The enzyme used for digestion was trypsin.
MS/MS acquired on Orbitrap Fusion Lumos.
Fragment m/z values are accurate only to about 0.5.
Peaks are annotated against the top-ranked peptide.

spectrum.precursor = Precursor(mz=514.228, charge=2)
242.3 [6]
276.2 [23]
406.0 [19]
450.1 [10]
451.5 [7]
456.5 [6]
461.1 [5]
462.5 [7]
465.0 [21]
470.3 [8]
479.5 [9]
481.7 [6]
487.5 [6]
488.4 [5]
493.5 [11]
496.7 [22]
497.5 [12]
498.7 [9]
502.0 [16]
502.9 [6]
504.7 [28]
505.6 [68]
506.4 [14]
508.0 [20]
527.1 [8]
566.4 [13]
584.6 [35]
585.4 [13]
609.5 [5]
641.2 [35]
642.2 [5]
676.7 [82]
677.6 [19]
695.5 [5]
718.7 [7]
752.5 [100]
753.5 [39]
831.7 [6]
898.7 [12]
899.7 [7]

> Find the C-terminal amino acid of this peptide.
Residue: arginine (R).

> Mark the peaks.
| m/z | ion |
|---|---|
| 566.4 | y4 |
| 695.5 | y5 +E |
| 752.5 | y6 +G |
| 276.2 | b2 +FQ |
| 462.5 | b4 +GE |
| 609.5 | b5 +F |
| 505.6 | precursor-H2O++ |
| 753.5 | y6 M+1 |

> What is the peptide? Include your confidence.
FQGEFEDR
Certainty: 98%

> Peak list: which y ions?
y4, y5 and y6.